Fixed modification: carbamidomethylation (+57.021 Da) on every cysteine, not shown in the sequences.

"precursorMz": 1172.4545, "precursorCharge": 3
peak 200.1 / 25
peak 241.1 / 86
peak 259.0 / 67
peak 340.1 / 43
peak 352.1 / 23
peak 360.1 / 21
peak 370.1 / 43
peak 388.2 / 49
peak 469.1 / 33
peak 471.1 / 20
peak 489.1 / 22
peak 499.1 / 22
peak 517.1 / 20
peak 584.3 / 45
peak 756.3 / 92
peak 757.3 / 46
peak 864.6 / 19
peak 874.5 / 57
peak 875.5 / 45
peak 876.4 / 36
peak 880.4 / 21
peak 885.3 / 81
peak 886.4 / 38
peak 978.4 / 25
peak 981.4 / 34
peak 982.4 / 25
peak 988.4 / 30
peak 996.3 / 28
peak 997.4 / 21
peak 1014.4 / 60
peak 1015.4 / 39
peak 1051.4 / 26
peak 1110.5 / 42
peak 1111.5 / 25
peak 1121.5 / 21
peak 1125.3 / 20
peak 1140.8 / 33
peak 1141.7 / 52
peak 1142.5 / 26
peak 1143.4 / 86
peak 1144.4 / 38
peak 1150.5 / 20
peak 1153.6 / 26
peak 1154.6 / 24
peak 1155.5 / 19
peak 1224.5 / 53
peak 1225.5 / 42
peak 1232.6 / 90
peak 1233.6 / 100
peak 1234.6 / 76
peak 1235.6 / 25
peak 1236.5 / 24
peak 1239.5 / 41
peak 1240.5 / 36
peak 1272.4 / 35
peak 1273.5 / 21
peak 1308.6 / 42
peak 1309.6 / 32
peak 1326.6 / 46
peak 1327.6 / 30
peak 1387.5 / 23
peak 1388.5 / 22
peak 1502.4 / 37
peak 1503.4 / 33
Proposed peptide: NLK[Label:13C(6)15N(2)]TEEEEEEEEEEEEDDEEEEGDDEGQK[Label:13C(6)15N(2)]
Confidence in the match: high, 99%
Precursor error: +1.4 ppm
From protein: Apoptotic chromatin condensation inducer in the nucleus (ACIN1, Q9UKV3)
Precursor neutral mass: 3514.342 Da
Interpreted peaks: 756.3 (y7), 1143.4 (y10), 885.3 (y8), 1014.4 (y9), 757.3 (y7 M+1), 584.3 (y5), 340.1 (y3), 1110.5 (b9), 1239.5 (b10), 1015.4 (y9 M+1), 1144.4 (y10 M+1), 886.4 (y8 M+1), 1502.4 (y13), 1240.5 (b10 M+1), 1272.4 (y11), 981.4 (b8), 1503.4 (y13 M+1), 469.1 (y4), 996.3 (y9-18), 982.4 (b8 M+1), 1111.5 (b9 M+1), 200.1 (a2), 1387.5 (y12), 1388.5 (y12 M+1), 1273.5 (y11 M+1), 997.4 (y9-18 M+1), 1125.3 (y10-18)

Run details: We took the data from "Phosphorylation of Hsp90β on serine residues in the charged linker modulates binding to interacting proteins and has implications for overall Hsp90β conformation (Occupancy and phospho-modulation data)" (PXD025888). The biological source of the sample is Homo sapiens. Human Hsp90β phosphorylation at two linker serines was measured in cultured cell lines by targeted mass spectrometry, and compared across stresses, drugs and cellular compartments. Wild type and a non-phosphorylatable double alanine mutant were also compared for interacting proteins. Analysis was carried out on Orbitrap Fusion. Fragment tolerance: 0.5 m/z.